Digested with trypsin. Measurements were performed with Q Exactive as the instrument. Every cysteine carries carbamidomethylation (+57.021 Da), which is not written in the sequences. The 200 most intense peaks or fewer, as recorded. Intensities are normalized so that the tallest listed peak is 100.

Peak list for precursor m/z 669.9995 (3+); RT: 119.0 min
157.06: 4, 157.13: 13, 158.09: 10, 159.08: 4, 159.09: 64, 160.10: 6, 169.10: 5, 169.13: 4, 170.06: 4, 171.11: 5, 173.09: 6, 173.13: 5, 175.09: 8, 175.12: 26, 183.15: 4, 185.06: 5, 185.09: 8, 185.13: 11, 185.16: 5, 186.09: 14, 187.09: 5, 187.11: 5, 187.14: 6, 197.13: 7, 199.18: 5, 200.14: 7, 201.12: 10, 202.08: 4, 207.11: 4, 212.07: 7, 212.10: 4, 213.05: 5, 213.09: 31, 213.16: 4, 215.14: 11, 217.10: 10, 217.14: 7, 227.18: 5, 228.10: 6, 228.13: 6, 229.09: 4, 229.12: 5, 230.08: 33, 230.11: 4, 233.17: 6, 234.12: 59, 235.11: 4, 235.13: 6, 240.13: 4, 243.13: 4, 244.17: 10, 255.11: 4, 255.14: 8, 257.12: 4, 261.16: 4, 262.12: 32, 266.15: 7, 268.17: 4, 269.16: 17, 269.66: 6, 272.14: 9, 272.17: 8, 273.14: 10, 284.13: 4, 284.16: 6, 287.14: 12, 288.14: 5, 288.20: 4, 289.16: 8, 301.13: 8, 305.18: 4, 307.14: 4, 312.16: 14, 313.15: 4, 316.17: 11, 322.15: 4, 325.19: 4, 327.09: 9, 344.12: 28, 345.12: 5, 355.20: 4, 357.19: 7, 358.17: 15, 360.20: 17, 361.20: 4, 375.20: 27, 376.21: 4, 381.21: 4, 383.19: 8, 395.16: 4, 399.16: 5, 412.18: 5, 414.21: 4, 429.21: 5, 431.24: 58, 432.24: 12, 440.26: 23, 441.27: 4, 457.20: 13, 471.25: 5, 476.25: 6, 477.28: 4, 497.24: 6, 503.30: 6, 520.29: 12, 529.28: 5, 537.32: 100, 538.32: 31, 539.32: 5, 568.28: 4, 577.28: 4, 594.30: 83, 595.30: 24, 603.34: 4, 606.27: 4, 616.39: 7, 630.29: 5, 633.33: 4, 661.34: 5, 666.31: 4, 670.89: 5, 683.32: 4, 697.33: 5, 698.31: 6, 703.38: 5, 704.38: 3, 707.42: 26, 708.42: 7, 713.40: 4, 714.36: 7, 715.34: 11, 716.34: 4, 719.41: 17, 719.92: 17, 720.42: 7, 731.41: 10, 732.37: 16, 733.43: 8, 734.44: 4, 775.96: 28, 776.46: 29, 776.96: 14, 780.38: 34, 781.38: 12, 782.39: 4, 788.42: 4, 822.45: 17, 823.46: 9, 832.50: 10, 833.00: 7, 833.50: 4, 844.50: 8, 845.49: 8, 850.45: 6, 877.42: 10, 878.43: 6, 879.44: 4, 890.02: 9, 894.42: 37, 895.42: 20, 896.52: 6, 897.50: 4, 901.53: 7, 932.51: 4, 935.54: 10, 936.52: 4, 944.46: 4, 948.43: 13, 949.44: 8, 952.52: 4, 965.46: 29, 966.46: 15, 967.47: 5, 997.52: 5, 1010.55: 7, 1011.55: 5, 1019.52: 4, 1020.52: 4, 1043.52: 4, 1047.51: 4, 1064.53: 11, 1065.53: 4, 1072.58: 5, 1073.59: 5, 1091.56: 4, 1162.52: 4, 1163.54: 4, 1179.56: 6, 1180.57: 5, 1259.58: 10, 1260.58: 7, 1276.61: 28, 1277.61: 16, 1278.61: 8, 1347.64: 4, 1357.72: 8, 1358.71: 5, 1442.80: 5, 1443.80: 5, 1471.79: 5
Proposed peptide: NFLTANAPDVANWYAANR
Conf.: 99%
Theoretical neutral mass: 2006.9599 Da | Mass error: +8.4 ppm | Share of listed intensity explained: 49% | Backbone bonds with an ion: 15 of 17 | Precursor neutral mass: 2006.977 Da | Stretches of unproven order: N1-F2, A5-N6
Explained peaks:
- y5+, 594.30
- imm. W, 159.09
- a2+, 234.12
- y4+, 431.24
- y7+, 894.42
- y6+, 780.38
- b2+, 262.12
- int. PD, 213.09
- y8+, 965.46
- y11+, 1276.61
- b3+, 375.20
- y1+, 175.12
- y5+ iso1, 595.30
- y7+ iso1, 895.42
- y3+, 360.20
- b7+, 732.37
- y11+ iso1, 1277.61
- b3-NH3+, 358.17
- y8+ iso1, 966.46
- int. PDV, 312.16
- int. AN, 186.09
- y8-NH3+, 948.43
- y6+ iso1, 781.38
- int. TAN, 287.14
- y4+ iso1, 432.24
- b7-NH3+, 715.34
- y9+, 1064.53
- int. LT, 215.14
- y11-NH3+, 1259.58
- y1-NH3+, 158.09
- int. NW-CO, 273.14
- y2-NH3+, 272.14
- y8-NH3+ iso1, 949.44
- int. APDV, 383.19
- int. NW, 301.13
- y11+ iso2, 1278.61
- int. PD-CO, 185.09
- y2+, 289.16
- int. LT-H2O, 197.13
- b3-H2O+, 357.19
- y11-NH3+ iso1, 1260.58
- b7-H2O+, 714.36
- int. LT-CO, 187.14
- b4+, 476.25
- int. FL-CO, 233.17
- int. PDVAN, 497.24
- y10+, 1179.56
- a2+ iso1, 235.13
- int. TA, 173.09
- imm. W iso1, 160.10
- b5-H2O+, 529.28
- int. VA, 171.11
- y8+ iso2, 967.47
- y10+ iso1, 1180.57
- int. AP, 169.10
- y11-NH3++, 630.29
- int. FL, 261.16
- y9-NH3+, 1047.51
- int. PDVANW, 683.32
- y4-NH3+, 414.21
- y5-NH3+, 577.28
- b3+ iso1, 376.21
- int. YA-CO, 207.11
- y3+ iso1, 361.20
- y12+, 1347.64
- int. ANA, 257.12
- int. YA, 235.11
- int. APD, 284.13
- y10-NH3+ iso1, 1163.54
- y9+ iso1, 1065.53
- b10+, 1043.52
- b7-NH3+ iso1, 716.34
- y10-NH3+, 1162.52